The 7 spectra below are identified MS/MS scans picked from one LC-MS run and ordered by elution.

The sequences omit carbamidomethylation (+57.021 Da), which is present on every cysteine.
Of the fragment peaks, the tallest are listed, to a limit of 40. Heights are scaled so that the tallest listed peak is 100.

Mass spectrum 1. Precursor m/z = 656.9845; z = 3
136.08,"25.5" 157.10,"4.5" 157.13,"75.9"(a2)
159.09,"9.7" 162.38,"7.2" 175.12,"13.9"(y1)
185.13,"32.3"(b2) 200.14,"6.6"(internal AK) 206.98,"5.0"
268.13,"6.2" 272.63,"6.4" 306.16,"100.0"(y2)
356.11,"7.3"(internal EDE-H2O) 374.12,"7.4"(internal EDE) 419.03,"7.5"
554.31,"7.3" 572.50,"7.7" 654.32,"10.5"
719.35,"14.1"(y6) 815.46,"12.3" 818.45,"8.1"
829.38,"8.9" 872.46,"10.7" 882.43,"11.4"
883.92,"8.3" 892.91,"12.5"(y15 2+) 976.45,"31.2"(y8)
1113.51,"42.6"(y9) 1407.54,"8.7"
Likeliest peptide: ALEDEAKVHEQQVADMR
Probability correct: 0.90
Share of listed intensity explained: 67%; Organism: Salmo salar

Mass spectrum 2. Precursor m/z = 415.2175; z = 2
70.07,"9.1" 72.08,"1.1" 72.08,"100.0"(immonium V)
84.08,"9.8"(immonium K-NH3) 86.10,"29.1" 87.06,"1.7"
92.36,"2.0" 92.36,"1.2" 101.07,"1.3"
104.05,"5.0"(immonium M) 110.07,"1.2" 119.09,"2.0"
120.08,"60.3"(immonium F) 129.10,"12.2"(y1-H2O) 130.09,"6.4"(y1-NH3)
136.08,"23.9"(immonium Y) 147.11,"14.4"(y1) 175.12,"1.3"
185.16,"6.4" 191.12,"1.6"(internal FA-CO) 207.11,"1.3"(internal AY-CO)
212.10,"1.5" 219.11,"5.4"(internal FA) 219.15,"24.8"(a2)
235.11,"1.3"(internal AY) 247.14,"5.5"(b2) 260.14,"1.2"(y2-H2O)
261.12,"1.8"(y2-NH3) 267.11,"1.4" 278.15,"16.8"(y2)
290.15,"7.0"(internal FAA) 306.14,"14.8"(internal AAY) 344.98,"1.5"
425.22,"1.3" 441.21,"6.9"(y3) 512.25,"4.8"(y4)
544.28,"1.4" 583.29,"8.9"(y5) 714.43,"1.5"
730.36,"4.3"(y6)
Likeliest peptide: VFAAYMK
Probability correct: 0.99
Share of listed intensity explained: 84%

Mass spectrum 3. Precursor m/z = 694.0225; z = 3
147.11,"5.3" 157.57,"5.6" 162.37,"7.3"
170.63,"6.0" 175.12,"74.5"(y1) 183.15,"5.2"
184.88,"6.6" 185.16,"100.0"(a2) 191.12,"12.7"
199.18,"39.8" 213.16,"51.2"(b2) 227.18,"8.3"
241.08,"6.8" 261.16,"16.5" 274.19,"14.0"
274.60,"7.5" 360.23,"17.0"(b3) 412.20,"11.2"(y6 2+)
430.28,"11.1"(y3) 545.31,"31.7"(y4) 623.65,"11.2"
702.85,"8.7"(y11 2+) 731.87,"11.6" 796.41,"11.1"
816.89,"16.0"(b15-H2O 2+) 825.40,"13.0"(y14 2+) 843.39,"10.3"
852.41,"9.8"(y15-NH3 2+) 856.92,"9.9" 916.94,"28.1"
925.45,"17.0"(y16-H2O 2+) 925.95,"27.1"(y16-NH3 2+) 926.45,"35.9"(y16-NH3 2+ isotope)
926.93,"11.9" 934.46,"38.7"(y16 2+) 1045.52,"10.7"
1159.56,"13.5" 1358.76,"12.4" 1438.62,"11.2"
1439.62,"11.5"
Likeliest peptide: LVFASTGPVNRDYDDVRR
Probability correct: 0.90
Share of listed intensity explained: 61%

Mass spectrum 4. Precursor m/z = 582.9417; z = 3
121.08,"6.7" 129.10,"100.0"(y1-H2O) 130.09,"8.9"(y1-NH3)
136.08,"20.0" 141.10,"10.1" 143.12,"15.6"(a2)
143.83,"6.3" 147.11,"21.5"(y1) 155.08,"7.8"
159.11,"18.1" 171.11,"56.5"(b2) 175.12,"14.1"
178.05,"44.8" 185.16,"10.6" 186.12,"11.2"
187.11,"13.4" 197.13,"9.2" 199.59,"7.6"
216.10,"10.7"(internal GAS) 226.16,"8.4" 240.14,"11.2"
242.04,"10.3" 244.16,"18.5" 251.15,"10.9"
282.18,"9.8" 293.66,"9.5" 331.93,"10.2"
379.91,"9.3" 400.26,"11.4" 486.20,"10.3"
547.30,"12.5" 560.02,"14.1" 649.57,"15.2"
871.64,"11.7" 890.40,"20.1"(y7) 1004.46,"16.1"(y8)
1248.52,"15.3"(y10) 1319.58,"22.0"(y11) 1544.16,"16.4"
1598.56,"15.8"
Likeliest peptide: LGASVADENDACHFLK
Probability correct: 0.90
Share of listed intensity explained: 43%; Organism: Salmo salar

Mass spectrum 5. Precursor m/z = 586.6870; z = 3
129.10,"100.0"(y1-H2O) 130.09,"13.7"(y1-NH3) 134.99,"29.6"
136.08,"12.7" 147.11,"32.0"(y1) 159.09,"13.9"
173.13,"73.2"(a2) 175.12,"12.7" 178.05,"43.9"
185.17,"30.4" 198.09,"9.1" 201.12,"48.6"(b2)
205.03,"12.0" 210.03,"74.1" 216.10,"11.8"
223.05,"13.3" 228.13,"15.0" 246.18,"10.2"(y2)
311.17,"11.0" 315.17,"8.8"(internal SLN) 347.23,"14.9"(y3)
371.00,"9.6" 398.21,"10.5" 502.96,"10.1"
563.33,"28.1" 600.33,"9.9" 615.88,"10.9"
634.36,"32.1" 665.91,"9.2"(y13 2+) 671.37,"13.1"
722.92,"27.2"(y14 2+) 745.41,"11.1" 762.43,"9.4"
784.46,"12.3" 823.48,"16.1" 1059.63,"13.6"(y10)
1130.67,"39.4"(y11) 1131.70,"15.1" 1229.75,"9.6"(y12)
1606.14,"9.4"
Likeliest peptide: ISLNTVASAKELAITVK
Probability correct: 0.90
Share of listed intensity explained: 45%

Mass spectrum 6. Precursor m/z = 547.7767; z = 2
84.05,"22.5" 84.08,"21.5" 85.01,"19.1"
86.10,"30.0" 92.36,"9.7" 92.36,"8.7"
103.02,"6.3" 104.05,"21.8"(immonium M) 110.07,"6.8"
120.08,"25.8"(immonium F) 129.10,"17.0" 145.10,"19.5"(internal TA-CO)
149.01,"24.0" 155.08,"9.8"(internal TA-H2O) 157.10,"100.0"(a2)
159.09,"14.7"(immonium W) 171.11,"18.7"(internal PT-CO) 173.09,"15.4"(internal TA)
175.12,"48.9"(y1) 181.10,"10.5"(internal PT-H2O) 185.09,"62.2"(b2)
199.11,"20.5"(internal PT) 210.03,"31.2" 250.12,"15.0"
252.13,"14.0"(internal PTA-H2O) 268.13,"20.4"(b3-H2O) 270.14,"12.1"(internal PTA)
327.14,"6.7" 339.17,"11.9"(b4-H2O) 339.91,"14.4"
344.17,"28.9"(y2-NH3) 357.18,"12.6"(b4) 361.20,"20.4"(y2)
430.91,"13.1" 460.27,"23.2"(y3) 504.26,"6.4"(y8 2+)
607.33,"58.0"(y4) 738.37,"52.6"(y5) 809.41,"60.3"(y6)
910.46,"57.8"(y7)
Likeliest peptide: SPTAMFVWR
Probability correct: 0.99
Share of listed intensity explained: 75%; Organism: Salmo salar

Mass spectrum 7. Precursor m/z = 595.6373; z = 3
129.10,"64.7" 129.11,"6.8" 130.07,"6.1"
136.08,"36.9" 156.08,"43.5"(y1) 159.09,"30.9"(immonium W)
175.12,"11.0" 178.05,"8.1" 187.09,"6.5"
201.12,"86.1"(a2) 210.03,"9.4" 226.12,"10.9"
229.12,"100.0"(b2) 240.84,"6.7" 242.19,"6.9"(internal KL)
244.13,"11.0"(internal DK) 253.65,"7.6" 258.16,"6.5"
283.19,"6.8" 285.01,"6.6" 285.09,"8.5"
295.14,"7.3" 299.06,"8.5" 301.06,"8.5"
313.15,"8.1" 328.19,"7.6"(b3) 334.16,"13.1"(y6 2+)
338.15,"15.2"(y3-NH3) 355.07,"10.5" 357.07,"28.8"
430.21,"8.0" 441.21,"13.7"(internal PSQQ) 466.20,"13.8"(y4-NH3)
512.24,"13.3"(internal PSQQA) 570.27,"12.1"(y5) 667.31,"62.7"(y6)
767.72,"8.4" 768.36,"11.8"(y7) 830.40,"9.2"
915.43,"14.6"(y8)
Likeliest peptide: VEVWDKLFTPSQQAH
Probability correct: 0.99
Share of listed intensity explained: 60%

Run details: The sample was prepared from Salmo salar. Skin mucus soluble protein (20 µg in PBS, pH 8 with ammonium bicarbonate) digested with trypsin overnight; nanoLC (Ultimate 3000) coupled to Q Exactive LC-MS/MS; MaxQuant label-free (MaxLFQ) quantification against salmon proteome. Conditions of this sample: material: skin mucus; time: 7 weeks of feeding. The digest was prepared with trypsin. Spectra were acquired by HCD fragmentation; the instrument was Q Exactive.